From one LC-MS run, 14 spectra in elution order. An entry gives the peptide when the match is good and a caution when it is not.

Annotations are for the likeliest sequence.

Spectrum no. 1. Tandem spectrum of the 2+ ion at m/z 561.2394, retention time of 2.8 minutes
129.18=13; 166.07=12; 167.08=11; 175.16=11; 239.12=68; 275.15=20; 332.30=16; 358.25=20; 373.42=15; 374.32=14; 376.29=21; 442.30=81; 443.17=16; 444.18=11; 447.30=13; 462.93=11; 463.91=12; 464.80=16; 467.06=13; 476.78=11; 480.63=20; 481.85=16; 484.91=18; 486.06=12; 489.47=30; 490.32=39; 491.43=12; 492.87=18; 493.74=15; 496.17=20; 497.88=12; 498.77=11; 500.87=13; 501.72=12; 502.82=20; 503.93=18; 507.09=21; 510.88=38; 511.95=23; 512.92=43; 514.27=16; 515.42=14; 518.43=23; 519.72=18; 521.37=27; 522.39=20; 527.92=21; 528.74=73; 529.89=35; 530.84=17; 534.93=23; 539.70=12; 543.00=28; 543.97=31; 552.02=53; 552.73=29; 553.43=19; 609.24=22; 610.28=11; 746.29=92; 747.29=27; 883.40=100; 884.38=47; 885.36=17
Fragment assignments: -
Peptide: no peptide assigned
Measured neutral mass: 1120.464 Da

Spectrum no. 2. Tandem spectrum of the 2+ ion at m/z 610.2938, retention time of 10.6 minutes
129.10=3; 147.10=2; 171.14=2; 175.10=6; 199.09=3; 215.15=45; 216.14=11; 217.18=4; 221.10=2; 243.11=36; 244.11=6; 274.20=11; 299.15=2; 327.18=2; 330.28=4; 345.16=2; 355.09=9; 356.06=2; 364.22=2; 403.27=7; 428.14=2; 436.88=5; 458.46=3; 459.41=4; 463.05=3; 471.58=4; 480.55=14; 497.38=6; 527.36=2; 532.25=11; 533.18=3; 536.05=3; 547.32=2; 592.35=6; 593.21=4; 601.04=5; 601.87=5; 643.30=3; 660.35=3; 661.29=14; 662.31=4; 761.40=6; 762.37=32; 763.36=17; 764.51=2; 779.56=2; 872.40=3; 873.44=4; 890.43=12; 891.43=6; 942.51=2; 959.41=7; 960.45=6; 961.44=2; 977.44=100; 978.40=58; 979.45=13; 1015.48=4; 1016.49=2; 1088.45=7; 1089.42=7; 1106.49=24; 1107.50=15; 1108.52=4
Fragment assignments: 175.10 -> y1, 274.20 -> y2, 403.27 -> y3, 532.25 -> y4, 661.29 -> y5, 762.37 -> y6, 890.43 -> y7, 977.44 -> y8, 1106.49 -> y9, 243.11 -> b2, 330.28 -> b3, 643.30 -> y5-H2O, 872.40 -> y7-H2O, 873.44 -> y7-NH3, 959.41 -> y8-H2O, 1088.45 -> y9-H2O, 215.15 -> a2, 660.35 -> a6, 533.18 -> y4 M+1, 662.31 -> y5 M+1, 763.36 -> y6 M+1, 891.43 -> y7 M+1, 978.40 -> y8 M+1, 1107.50 -> y9 M+1
Peptide: IESQTQ(deam)EEVR (prob. 95%)
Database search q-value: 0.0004
Source protein: Secretogranin-2 (SCG2, P13521)
Measured neutral mass: 1218.573 Da

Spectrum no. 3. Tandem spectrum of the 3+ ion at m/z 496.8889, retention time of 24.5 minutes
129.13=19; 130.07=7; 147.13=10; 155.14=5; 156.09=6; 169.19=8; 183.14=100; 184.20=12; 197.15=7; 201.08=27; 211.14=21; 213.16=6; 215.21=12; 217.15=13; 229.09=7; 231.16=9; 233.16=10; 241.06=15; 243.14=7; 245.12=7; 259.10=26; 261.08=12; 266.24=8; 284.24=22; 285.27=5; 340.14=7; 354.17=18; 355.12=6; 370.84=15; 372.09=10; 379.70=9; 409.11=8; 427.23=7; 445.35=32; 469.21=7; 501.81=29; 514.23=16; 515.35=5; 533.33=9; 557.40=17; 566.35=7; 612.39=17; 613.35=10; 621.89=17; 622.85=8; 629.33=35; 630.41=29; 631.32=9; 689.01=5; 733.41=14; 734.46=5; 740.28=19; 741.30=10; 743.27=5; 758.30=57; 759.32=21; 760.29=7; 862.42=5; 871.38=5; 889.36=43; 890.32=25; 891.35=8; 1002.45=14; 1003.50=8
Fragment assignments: 147.13 -> y1, 284.24 -> y2, 514.23 -> y4, 629.33 -> y5, 758.30 -> y6, 379.70 -> y6++, 889.36 -> y7, 445.35 -> y7++, 1002.45 -> y8, 501.81 -> y8++, 566.35 -> y9++, 229.09 -> b2, 129.13 -> y1-H2O, 266.24 -> y2-H2O, 740.28 -> y6-H2O, 370.84 -> y6-H2O++, 871.38 -> y7-H2O, 557.40 -> y9-H2O++, 621.89 -> y10-H2O++, 211.14 -> b2-H2O, 340.14 -> b3-H2O, 469.21 -> b4-H2O, 201.08 -> a2, 515.35 -> y4 M+1, 741.30 -> y6-H2O M+1, 759.32 -> y6 M+1, 890.32 -> y7 M+1, 1003.50 -> y8 M+1
Peptide: EVEELMEDTQ(deam)HK (prob. 95%)
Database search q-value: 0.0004
Source protein: Dickkopf-related protein 3 (DKK3, Q9UBP4)
Measured neutral mass: 1487.645 Da

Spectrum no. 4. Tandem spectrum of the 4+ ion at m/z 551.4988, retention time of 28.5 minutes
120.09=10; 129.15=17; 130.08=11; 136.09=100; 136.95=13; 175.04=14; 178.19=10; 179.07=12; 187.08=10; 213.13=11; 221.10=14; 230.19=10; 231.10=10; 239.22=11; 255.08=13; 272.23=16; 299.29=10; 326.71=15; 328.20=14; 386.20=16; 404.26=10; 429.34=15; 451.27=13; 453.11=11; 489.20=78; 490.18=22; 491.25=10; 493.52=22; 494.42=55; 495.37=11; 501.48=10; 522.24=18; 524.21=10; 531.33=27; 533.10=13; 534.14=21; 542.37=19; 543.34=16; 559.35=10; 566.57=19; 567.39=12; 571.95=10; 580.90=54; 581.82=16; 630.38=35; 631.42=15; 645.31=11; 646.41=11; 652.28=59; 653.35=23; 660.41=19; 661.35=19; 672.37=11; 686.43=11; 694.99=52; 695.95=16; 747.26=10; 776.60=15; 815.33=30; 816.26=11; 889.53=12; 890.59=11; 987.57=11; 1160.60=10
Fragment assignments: 175.04 -> y1, 272.23 -> y2, 386.20 -> y3, 489.20 -> y4, 652.28 -> y5, 815.33 -> y6, 987.57 -> y16++, 230.19 -> b2, 531.33 -> b9++, 1160.60 -> b10, 580.90 -> b10++, 630.38 -> b11++, 694.99 -> b12++, 213.13 -> b2-NH3, 522.24 -> y8++ or b9-H2O++, 571.95 -> y9++ or b10-H2O++, 776.60 -> b13++ or y13++, 136.09 -> imm(Y), 490.18 -> y4 M+1, 653.35 -> y5 M+1, 816.26 -> y6 M+1
Peptide: TKEEYGHSEVVEYYCNPR (prob. 99%)
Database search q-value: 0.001
Source protein: Complement factor H (CFH, P08603)
Measured neutral mass: 2201.966 Da

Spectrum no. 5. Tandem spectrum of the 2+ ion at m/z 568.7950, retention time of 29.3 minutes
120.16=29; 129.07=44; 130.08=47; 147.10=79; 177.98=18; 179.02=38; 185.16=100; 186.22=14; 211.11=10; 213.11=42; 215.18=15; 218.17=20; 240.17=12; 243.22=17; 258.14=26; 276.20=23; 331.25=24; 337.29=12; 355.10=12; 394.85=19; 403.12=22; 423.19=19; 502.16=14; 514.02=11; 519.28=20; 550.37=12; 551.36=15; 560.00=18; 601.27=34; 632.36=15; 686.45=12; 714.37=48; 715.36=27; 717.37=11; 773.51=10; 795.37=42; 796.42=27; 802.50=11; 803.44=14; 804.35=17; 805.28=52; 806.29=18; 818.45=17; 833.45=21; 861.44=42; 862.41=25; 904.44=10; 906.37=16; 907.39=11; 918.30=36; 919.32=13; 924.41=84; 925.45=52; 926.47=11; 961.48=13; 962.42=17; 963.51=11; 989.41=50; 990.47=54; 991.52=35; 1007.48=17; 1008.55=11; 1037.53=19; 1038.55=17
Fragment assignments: 147.10 -> y1, 276.20 -> y2, 519.28 -> y4, 632.36 -> y5, 795.37 -> y6, 924.41 -> y7, 1037.53 -> y8, 213.11 -> b2, 861.44 -> b7, 990.47 -> b8, 129.07 -> y1-H2O, 130.08 -> y1-NH3, 258.14 -> y2-H2O, 502.16 -> y4-NH3, 906.37 -> y7-H2O, 714.37 -> b6-H2O, 185.16 -> a2, 833.45 -> a7, 962.42 -> a8, 560.00 -> parent-H2O++, 796.42 -> y6 M+1, 862.41 -> b7 M+1, 925.45 -> y7 M+1, 991.52 -> b8 M+1
Peptide: VLEYLNQ(deam)EK (prob. 85%) or VLEYLN(deam)QEK (prob. 10%)
The site of the modification is ambiguous.
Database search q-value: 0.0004
Source protein: Secretogranin-2 (SCG2, P13521)
Measured neutral mass: 1135.575 Da

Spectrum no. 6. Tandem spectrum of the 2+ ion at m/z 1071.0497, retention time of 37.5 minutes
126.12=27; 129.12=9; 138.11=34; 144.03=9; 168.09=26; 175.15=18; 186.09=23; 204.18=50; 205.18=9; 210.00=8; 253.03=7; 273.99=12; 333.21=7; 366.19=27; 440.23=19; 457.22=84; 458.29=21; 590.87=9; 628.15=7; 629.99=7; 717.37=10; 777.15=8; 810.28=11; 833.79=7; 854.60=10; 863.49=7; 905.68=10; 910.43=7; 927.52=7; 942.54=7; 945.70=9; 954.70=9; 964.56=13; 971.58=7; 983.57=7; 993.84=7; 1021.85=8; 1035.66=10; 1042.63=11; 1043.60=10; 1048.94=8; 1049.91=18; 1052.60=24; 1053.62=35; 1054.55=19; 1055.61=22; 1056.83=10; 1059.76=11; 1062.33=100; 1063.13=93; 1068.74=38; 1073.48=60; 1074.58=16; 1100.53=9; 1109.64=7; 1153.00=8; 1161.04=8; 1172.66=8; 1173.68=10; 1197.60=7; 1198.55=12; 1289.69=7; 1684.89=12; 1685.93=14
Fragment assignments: 175.15 -> y1, 457.22 -> y4, 1073.48 -> y9, 1289.69 -> y11, 964.56 -> y16++, 1068.74 -> b9, 1197.60 -> b10, 1684.89 -> b14, 440.23 -> y4-NH3, 717.37 -> y6-NH3, 927.52 -> y8-NH3, 333.21 -> b3-H2O, 129.12 -> a1, 186.09 -> a2, 1062.33 -> parent-H2O++, 458.29 -> y4 M+1, 1074.58 -> y9 M+1, 1685.93 -> b14 M+1
Peptide: RGHLFLQTDQ(deam)PIYNPGQR (prob. 65%) or RGHLFLQTDQPIYN(deam)PGQR (prob. 5%)
The site of the modification is ambiguous.
Measured neutral mass: 2140.085 Da

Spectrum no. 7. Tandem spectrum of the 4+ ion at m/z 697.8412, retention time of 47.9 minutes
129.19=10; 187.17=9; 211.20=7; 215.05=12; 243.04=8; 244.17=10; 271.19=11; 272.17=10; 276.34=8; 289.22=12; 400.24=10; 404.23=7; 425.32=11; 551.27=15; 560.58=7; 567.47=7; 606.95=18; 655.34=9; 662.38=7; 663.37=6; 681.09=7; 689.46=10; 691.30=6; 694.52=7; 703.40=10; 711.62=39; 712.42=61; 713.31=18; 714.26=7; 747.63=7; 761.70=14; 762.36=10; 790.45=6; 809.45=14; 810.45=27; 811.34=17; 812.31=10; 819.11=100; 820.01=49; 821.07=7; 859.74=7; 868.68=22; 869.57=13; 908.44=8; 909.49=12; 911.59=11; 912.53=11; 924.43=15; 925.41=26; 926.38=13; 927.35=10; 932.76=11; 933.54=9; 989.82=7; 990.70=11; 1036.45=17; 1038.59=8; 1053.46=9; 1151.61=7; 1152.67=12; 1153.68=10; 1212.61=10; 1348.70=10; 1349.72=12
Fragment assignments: 404.23 -> y3, 551.27 -> y4, 711.62 -> y5, 810.45 -> y6, 925.41 -> y7, 1053.46 -> y8, 289.22 -> b2, 1212.61 -> b10, 606.95 -> b10++, 655.34 -> b11++, 761.70 -> b13++, 819.11 -> b14++, 868.68 -> b15++, 932.76 -> b16++, 129.19 -> y1-H2O, 908.44 -> y7-NH3, 1348.70 -> y11-H2O, 1349.72 -> y11-NH3, 271.19 -> b2-H2O, 859.74 -> b15-H2O++, 1152.67 -> y9 or y19++, 811.34 -> y6 M+1, 926.38 -> y7 M+1
Peptide: C(cam)KPVNTFVHEPLVDVQN(deam)VC(cam)FQEK (prob. 55%) or C(cam)KPVNTFVHEPLVDVQ(deam)NVC(cam)FQEK (prob. 35%)
The site of the modification is ambiguous.
Source protein: Ribonuclease pancreatic (RNASE1, P07998)
Measured neutral mass: 2787.336 Da

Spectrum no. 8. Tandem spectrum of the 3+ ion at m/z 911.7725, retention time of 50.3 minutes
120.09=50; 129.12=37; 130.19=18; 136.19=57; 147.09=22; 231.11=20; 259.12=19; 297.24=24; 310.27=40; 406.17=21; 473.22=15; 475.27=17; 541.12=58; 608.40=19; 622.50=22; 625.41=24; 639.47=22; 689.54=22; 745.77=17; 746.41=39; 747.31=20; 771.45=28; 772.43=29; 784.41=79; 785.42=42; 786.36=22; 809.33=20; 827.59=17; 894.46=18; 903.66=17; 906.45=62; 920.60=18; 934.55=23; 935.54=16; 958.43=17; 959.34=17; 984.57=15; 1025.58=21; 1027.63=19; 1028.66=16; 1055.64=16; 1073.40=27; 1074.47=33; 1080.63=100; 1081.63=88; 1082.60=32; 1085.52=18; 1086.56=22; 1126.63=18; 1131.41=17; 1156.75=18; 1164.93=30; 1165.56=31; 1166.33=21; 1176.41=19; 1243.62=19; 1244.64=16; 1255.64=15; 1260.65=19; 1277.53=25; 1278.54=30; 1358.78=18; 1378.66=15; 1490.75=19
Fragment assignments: -
Peptide: no peptide assigned
Measured neutral mass: 2732.296 Da

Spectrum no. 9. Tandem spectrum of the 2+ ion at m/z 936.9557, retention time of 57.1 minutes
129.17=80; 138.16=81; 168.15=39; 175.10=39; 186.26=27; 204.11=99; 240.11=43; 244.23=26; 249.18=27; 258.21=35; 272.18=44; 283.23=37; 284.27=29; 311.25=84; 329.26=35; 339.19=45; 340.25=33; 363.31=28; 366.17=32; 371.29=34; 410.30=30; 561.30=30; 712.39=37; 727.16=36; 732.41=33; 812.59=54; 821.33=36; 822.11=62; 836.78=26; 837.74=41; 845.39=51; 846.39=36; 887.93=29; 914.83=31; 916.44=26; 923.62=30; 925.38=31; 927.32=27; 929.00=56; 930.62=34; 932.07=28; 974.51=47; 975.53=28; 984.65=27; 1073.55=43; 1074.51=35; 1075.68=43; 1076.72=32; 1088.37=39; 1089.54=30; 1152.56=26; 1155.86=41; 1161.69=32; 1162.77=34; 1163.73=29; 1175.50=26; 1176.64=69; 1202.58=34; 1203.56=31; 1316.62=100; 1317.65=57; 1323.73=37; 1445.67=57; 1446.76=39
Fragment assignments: -
Peptide: not identified
Measured neutral mass: 1871.897 Da

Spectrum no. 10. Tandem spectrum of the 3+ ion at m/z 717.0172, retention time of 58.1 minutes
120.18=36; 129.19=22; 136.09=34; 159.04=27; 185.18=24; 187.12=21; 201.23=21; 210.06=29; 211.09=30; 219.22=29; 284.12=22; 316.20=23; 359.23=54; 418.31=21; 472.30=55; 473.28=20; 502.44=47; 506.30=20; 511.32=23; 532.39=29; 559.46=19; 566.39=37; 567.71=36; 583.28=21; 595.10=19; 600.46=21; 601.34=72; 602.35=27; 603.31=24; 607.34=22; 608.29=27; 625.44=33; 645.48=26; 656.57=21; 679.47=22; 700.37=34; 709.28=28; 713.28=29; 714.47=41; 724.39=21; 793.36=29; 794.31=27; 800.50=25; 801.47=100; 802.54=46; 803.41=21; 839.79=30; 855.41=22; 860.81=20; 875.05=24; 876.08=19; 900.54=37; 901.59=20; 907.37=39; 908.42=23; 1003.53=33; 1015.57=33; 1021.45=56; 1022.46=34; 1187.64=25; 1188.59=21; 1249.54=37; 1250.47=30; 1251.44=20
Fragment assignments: 359.23 -> y3, 472.30 -> y4, 601.34 -> y5, 714.47 -> y6, 801.47 -> y7, 900.54 -> y8, 1015.57 -> y9, 187.12 -> b2, 284.12 -> b3, 907.37 -> b8, 1021.45 -> b9, 511.32 -> b9++, 567.71 -> b10++, 1249.54 -> b11, 625.44 -> b11++, 839.79 -> b15++, 583.28 -> y5-H2O, 502.44 -> b9-H2O++, 159.04 -> a2, 473.28 -> y4 M+1, 602.35 -> y5 M+1, 802.54 -> y7 M+1, 901.59 -> y8 M+1, 908.42 -> b8 M+1, 1022.46 -> b9 M+1, 1250.47 -> b11 M+1
Peptide: DAPDHQ(deam)ELNLDVSLQ(deam)LPSR (prob. 85%) or DAPDHQELN(deam)LDVSLQ(deam)LPSR (prob. 10%)
The site of the modification is ambiguous.
Source protein: Complement C3 (C3, P01024)
Measured neutral mass: 2148.030 Da

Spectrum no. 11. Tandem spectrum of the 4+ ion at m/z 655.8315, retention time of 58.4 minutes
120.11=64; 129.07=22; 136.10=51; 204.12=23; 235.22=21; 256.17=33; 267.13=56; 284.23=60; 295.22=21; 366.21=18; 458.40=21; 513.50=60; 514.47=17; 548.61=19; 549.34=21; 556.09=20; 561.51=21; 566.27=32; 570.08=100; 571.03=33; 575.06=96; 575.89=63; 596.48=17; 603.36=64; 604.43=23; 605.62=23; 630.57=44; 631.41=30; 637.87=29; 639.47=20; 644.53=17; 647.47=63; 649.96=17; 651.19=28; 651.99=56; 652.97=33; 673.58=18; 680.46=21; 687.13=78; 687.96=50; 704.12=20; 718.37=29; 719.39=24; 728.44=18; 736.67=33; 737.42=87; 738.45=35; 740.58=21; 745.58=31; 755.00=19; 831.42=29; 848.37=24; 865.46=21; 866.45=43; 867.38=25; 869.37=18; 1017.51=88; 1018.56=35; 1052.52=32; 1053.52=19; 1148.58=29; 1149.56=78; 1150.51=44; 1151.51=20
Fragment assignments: 680.46 -> y6, 737.42 -> y7, 866.45 -> y8, 1052.52 -> y9, 1149.56 -> y10, 513.50 -> b8++, 570.08 -> b9++, 687.13 -> b11++, 458.40 -> b11+++, 736.67 -> b12++, 848.37 -> y8-H2O, 129.07 -> a1 or y1-H2O, 120.11 -> imm(F), 136.10 -> imm(Y), 738.45 -> y7 M+1, 867.38 -> y8 M+1, 1053.52 -> y9 M+1, 1150.51 -> y10 M+1
Peptide: RKAFC(cam)SFQIYAVPWQ(deam)GTMTLSK (prob. 65%) or RKAFC(cam)SFQ(deam)IYAVPWQGTMTLSK (prob. 15%)
The site of the modification is ambiguous.
Source protein: Cystatin-C (CST3, P01034)
Measured neutral mass: 2619.297 Da

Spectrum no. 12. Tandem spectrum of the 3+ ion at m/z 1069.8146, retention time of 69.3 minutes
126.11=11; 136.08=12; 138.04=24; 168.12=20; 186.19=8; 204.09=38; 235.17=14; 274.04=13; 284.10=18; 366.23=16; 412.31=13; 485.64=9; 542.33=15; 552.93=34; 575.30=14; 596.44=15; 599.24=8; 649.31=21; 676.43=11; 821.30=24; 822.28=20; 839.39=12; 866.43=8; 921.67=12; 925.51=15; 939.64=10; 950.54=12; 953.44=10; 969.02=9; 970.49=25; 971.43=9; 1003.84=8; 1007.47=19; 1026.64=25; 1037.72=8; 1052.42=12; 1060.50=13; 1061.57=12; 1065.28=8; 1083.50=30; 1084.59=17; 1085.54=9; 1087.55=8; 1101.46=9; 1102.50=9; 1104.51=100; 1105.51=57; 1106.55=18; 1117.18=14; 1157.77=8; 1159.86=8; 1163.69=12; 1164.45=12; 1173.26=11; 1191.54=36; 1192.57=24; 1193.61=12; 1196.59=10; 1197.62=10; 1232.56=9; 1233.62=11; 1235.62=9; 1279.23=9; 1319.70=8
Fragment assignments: 649.31 -> y6, 821.30 -> y8, 950.54 -> y9, 1007.47 -> y10, 1104.51 -> y11, 552.93 -> y11++, 1191.54 -> y12, 596.44 -> y12++, 1319.70 -> y13, 1101.46 -> b9, 1232.56 -> b10, 1052.42 -> b18++, 575.30 -> y5-NH3, 1083.50 -> b9-H2O, 235.17 -> a2, 136.08 -> imm(Y), 1084.59 -> b9-H2O M+1, 1105.51 -> y11 M+1, 1192.57 -> y12 M+1
Peptide: VYPGEQYTYMLLATEEQSPGEGDGNCVTR (prob. 90%)
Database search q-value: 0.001
Source protein: Ceruloplasmin (CP, P00450)
Measured neutral mass: 3206.422 Da

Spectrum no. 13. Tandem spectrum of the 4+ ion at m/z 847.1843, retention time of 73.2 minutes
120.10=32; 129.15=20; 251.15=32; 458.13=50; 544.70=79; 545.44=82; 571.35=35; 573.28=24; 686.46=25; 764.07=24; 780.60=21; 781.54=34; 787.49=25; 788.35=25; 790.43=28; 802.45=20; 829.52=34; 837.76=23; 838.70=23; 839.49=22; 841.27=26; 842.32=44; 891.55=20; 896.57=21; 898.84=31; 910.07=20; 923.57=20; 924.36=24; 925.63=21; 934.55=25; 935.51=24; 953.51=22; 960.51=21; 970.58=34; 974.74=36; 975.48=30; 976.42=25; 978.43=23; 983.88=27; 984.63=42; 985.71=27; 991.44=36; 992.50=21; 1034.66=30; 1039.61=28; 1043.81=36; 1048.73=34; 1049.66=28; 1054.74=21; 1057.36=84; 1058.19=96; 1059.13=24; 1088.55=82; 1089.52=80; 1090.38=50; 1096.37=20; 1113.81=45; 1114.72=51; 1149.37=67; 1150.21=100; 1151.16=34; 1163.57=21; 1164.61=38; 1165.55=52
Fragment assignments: 573.28 -> y5, 686.46 -> y6, 787.49 -> y7, 934.55 -> y8, 991.44 -> y9, 1088.55 -> y10, 251.15 -> b2, 841.27 -> b7, 983.88 -> b17++, 1057.36 -> b18++, 1113.81 -> b19++, 1164.61 -> b10-H2O, 120.10 -> imm(F), 992.50 -> y9 M+1
Peptide: LHAFDQQ(deam)LDLELRPDSSFLAPGFTLQNVGR (prob. 35%) or LHAFDQ(deam)QLDLELRPDSSFLAPGFTLQNVGR (prob. 30%) or LHAFDQQLDLELRPDSSFLAPGFTLQNVGR with an M+1 precursor (prob. 5%)
Measured neutral mass: 3384.708 Da

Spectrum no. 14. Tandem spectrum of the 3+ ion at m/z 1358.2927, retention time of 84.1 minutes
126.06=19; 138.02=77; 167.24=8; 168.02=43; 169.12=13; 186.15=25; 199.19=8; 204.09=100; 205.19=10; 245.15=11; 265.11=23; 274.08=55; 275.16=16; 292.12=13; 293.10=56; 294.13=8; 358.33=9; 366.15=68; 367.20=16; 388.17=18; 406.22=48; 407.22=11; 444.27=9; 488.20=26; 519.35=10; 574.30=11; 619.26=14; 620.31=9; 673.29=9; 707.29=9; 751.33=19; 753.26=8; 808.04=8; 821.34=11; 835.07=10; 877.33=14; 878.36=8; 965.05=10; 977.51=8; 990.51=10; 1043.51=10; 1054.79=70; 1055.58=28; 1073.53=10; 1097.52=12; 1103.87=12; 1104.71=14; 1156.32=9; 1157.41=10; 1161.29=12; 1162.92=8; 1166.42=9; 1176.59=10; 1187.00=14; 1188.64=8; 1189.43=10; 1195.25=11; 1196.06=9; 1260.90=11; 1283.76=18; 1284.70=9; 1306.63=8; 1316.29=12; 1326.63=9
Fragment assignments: 488.20 -> y4, 619.26 -> y5, 877.33 -> y7, 990.51 -> y8, 1176.59 -> y9, 1097.52 -> y18++, 1166.42 -> y19++, 1260.90 -> y33+++, 293.10 -> b2, 406.22 -> b3, 204.09 -> b3++, 519.35 -> b4, 707.29 -> b6, 1306.63 -> y22-H2O++, 388.17 -> b3-H2O, 1043.51 -> b19-H2O++, 265.11 -> a2, 407.22 -> b3 M+1, 878.36 -> y7 M+1
Peptide: EYLIMGLDGATYDLEGHPQYLLDSNSWIEEMPSER with an M+1 precursor (prob. 45%) or EYLIMGLDGATYDLEGHPQ(deam)YLLDSNSWIEEMPSER (prob. 20%) or EYLIMGLDGATYDLEGHPQYLLDSN(deam)SWIEEMPSER (prob. 15%)
Measured neutral mass: 4071.856 Da (M+1 peak)

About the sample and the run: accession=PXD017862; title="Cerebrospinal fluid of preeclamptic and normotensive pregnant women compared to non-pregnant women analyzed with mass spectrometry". In terms of species, the sample is from Homo sapiens. Recorded for this sample: material: cerebrospinal fluid. The proteins were cleaved with trypsin. The measurements used Orbitrap Fusion Lumos as the mass spectrometer and HCD for fragmentation. The fragment scans are low resolution (about ±0.5 m/z).